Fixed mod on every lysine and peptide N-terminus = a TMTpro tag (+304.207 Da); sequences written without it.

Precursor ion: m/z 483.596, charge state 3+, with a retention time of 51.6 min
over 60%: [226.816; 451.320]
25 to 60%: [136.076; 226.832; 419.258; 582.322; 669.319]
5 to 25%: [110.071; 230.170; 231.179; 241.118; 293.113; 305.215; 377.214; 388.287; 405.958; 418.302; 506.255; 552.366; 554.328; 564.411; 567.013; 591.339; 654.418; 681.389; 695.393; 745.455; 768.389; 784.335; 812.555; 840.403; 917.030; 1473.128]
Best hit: NYVVYETTR (confident)
PTMs: only the fixed ones
Molecular formula: C59[13C]7H102N14[15N]2O20
Calculated monoisotopic mass: 1447.7632 Da
Cleavages seen: 6 of 8
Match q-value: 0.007
Neutral mass: 1447.766 Da
Stretches of unproven order: T7-R9
Identified fragments: 377.21 y3; 506.26 y4; 669.32 y5; 768.39 y6; 419.26 b1; 582.32 b2; 681.39 b3; 554.33 a2; 136.08 Imm-Y; 305.22 cleaved tag

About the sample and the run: Proteins were digested with trypsin. The mass spectrometer used for acquisition was Orbitrap Fusion Lumos.